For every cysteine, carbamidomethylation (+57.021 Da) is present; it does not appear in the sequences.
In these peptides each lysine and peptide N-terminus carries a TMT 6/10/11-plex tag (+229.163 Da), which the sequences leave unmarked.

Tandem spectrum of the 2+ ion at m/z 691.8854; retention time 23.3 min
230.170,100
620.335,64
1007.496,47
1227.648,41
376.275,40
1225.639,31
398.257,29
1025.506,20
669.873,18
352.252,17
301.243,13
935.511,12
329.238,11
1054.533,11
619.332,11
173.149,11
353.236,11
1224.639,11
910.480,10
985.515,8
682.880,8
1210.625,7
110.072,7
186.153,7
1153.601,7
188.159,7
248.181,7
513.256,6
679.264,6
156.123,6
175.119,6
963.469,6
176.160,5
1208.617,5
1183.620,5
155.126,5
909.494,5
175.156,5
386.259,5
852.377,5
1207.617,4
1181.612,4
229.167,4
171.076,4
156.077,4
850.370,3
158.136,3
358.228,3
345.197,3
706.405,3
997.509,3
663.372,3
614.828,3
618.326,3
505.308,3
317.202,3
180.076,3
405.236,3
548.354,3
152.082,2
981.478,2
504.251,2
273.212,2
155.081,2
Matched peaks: no ion series assigned
Putative peptide: no confident match

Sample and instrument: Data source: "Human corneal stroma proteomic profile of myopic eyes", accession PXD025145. The sample analysed here came from Homo sapiens. Recorded for this sample: run type: fraction series; material: corneal stroma tissue (surgical lenticule); clinical group: myopia; tmt channels: low myopia (3 pools) and high myopia (3 pools); fraction: fraction 5. The protease used was trypsin. Measured on Q Exactive (HCD).